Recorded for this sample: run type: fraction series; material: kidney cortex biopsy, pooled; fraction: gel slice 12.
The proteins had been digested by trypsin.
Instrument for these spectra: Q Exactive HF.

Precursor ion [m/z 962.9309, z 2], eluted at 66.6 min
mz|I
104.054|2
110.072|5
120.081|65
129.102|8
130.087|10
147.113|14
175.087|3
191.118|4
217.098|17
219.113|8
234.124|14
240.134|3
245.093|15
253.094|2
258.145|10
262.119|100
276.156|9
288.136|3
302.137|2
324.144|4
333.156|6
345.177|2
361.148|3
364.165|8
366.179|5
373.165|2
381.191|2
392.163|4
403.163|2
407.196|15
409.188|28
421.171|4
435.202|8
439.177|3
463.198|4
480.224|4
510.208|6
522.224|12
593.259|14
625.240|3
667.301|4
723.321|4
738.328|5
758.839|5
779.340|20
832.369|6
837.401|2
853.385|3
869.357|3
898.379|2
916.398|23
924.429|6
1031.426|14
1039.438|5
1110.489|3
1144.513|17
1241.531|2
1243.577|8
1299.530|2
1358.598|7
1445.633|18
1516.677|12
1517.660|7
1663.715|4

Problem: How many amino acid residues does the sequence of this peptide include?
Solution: A total of 16 residues.

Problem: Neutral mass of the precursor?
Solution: 1923.847 Da, i.e. (m/z − 1.00728) × 2.

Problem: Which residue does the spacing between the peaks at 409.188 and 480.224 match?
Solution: The two peaks differ by 71.036; this matches alanine (A), residue mass 71.037.

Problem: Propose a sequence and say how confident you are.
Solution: FNFASDVLDHWADMEK
Match confidence: high

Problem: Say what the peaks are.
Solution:
| m/z | ion |
|---|---|
| 147.113 | y1 |
| 276.156 | y2 |
| 407.196 | y3 |
| 522.224 | y4 |
| 593.259 | y5 |
| 779.340 | y6 |
| 916.398 | y7 |
| 1031.426 | y8 |
| 1144.513 | y9 |
| 1243.577 | y10 |
| 1358.598 | y11 |
| 1445.633 | y12 |
| 723.321 | y12++ |
| 1516.677 | y13 |
| 758.839 | y13++ |
| 832.369 | y14++ |
| 262.119 | b2 |
| 409.188 | b3 |
| 480.224 | b4 |
| 129.102 | y1-H2O |
| 130.087 | y1-NH3 |
| 258.145 | y2-H2O |
| 898.379 | y7-H2O |
| 245.093 | b2-NH3 |
| 392.163 | b3-NH3 |
| 463.198 | b4-NH3 |
| 234.124 | a2 |
| 381.191 | a3 |
| 191.118 | int(FA-CO) |
| 219.113 | int(FA) |
| 253.094 | int(DH) |
| 302.137 | int(SDV) |
| 324.144 | int(HW) |
| 333.156 | int(NFA) |
| 366.179 | int(LDH) |
| 421.171 | int(FASD) |
| 510.208 | int(DHWA) |
| 104.054 | imm(M) |
| 110.072 | imm(H) |
| 120.081 | imm(F) |

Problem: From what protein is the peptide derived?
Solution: Acyl-coenzyme A synthetase ACSM2A, mitochondrial (ACSM2A, Q08AH3), residues 44 to 59; number of other genes with the same peptide: 1.

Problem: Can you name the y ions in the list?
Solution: y1, y2, y3, y4, y5, y6, y7, y8, y9, y10, y11, y12, y13 and y14.

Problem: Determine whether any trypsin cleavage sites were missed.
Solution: Zero.

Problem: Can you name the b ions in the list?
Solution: b2, b3 and b4.